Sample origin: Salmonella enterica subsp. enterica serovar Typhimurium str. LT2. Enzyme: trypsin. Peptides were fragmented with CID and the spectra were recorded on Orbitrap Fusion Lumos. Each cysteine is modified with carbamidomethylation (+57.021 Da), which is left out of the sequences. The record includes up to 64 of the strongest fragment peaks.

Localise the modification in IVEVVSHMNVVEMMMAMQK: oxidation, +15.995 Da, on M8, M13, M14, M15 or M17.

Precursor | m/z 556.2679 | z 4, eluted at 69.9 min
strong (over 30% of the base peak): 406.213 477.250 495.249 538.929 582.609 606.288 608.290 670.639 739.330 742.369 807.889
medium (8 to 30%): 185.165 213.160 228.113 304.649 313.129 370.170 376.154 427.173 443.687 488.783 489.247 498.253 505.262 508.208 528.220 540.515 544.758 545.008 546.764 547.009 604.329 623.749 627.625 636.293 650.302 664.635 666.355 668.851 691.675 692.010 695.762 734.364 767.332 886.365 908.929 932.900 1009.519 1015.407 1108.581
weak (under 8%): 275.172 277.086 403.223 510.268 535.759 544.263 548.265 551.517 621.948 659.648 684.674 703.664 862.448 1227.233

The ions y6++ at 370.170, y6 at 739.330 and b13++ at 742.369 fit M13 and not M14. Ion evidence (y5 at 608.290, b13++ at 742.369 and b14++ at 807.889) fits M13, not M15. On the basis of y4 at 477.250, y5 at 608.290 and b13++ at 742.369, the site that fits is M13, not M17. It sits on M13: IVEVVSHMNVVEM(ox)MMAMQK.

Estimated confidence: very high
Marked peaks: {"y2": 275.172, "y3": 406.213, "y4": 477.250, "y5": 608.290, "y5++": 304.649, "y6": 739.330, "y6++": 370.170, "y7": 886.365, "y7++": 443.687, "y8": 1015.407, "y8++": 508.208, "y16+++": 627.625, "y17+++": 670.639, "y18+++": 703.664, "b2": 213.160, "b9": 1009.519, "b9++": 505.262, "b10": 1108.581, "b11++": 604.329, "b12++": 668.851, "b13++": 742.369, "b14++": 807.889, "b16++": 908.929, "a2": 185.165, "int EM(ox)": 277.086, "int VEM(ox)": 376.154}